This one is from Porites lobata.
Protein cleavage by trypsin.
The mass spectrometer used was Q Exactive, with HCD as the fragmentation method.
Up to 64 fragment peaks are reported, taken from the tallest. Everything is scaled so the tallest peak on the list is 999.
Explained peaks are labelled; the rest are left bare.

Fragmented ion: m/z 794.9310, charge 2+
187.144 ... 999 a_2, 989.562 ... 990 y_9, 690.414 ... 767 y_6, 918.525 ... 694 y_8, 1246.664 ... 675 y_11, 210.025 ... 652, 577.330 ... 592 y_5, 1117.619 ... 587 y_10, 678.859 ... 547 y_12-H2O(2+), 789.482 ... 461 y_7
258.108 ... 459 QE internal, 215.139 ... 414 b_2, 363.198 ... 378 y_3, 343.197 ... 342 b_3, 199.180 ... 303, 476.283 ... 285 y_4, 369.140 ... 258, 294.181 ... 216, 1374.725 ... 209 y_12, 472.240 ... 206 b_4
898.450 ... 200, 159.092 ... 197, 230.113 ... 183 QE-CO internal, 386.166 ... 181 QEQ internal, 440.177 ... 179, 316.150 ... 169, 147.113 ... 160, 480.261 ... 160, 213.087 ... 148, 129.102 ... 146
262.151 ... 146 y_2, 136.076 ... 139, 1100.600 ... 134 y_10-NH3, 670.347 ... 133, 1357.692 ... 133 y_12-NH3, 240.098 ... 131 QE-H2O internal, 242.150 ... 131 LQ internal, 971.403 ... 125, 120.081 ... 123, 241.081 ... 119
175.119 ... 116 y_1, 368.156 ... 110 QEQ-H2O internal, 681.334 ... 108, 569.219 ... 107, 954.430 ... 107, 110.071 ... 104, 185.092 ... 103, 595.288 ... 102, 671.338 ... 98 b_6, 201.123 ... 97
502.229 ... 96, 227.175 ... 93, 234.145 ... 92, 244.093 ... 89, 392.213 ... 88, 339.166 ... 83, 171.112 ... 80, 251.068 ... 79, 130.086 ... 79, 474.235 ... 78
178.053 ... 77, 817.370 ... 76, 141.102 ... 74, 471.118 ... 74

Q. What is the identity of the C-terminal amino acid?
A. Arginine, i.e. R.

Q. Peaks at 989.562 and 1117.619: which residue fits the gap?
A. Subtraction gives 128.057, which matches the residue mass of glutamine (Q) (128.059).

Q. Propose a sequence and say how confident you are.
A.
  TLQEQAEVLTLTSR | 0.99

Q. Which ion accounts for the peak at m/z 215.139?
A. The identity of the m/z 215.139 peak is b_2: the first 2 residues (TL), charge 1+.

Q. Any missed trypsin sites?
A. Missed cleavages: none.

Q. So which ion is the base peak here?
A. The peak at m/z 187.144 comes from a_2, that is, the first 2 residues (TL), charge 1+, minus CO.

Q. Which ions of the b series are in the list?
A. b2, b3, b4 and b6.